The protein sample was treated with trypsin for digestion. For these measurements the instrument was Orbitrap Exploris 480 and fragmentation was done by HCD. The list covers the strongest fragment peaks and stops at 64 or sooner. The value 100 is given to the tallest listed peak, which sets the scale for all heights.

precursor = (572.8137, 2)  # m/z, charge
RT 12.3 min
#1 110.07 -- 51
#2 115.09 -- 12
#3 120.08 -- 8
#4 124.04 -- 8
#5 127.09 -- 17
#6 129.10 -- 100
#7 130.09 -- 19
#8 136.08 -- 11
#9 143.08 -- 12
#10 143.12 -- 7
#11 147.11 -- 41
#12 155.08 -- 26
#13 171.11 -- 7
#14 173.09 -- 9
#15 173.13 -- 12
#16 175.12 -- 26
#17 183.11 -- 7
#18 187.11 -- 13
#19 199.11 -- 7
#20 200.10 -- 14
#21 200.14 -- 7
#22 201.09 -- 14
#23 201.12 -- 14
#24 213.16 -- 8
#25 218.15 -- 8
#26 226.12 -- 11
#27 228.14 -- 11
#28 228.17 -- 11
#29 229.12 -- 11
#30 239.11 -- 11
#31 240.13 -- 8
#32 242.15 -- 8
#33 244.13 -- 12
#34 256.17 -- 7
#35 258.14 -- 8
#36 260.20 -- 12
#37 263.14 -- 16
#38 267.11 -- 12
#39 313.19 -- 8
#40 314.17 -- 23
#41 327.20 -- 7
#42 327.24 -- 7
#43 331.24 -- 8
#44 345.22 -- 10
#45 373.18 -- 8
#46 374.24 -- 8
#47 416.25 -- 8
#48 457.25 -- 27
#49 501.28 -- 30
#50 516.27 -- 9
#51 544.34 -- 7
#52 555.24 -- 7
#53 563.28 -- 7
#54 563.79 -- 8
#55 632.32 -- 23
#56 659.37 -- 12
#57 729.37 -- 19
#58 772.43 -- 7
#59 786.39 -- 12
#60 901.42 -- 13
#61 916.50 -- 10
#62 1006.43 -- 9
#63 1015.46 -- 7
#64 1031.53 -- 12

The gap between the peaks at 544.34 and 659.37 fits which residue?
Peak-to-peak difference 115.03; matches aspartate (D), residue mass 115.03.

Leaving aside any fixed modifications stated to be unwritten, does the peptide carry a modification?
No reportable modification.

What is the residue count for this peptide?
Number of residues: 11.

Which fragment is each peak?
129.10  y1-18
130.09  y1-17
147.11  y1
201.12  a2
229.12  b2
258.14  a3
327.20  y3-18
345.22  y3
373.18  b4
416.25  y4
516.27  y10^2
544.34  y5
659.37  y6
729.37  b7
916.50  y9
1031.53  y10

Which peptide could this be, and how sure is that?
1) LDGSIDKAPTK (prob. 99%)

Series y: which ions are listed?
y1, y3, y4, y5, y6, y9 and y10.

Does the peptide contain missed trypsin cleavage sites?
1 left uncut: after K7.